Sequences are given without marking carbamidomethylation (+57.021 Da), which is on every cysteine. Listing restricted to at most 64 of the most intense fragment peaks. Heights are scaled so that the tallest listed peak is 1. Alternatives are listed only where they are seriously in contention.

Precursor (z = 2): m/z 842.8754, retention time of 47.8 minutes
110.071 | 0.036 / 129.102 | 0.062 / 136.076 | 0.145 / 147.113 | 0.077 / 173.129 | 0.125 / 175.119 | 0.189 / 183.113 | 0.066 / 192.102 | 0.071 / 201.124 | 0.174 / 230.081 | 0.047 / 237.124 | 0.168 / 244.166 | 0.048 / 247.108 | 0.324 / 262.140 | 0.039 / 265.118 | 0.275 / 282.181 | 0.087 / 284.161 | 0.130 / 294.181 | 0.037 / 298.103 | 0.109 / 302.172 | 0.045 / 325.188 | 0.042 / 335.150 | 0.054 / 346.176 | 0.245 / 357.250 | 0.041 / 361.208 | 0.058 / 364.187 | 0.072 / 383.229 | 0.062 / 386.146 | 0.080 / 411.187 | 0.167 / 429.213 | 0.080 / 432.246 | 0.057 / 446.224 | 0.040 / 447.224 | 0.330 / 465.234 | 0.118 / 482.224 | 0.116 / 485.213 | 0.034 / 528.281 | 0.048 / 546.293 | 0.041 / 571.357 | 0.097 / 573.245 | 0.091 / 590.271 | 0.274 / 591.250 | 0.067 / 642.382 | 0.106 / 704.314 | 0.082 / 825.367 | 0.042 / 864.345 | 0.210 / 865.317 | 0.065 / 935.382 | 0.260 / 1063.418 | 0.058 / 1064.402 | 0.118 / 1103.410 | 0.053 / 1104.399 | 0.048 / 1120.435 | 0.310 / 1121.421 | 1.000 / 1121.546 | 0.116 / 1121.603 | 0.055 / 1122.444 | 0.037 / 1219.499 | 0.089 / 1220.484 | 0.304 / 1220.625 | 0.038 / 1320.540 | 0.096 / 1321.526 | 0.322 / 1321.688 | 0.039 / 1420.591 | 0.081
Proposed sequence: YTVTVGQ[Deamidated]ACNPSACR (95%)
Share of listed intensity explained: 38%
Backbone bonds with an ion: 9 of 14
From protein: Filamin-A (FLNA, P21333)
Order not fixed by the main ion series: Y1-T2, V5-Q7, P11-A13
Ions assigned:
m/z 136.08: imm. Y
m/z 175.12: y(1)
m/z 237.12: a(2)
m/z 247.11: b(2)-H2O
m/z 265.12: b(2)
m/z 284.16: internal TVT-H2O
m/z 302.17: internal TVT
m/z 335.15: y(2)
m/z 346.18: b(3)-H2O
m/z 364.19: b(3)
m/z 447.22: b(4)-H2O
m/z 465.23: b(4)
m/z 546.29: b(5)-H2O
m/z 573.25: y(5)-NH3
m/z 590.27: y(5)
m/z 704.31: y(6)
m/z 864.35: y(7)
m/z 935.38: y(8)

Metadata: The biological source of the sample is Homo sapiens. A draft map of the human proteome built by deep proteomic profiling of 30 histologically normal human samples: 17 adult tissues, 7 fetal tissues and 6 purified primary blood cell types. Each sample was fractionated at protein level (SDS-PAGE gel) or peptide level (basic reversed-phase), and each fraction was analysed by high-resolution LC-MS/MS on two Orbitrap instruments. Experimental condition: clinical group: histologically normal; time: fetal; material: placenta; extract: basic reversed-phase peptide fractionation; method: basic reversed-phase fractionation, LTQ Orbitrap Elite; fraction: 13. Fragmentation was done with HCD.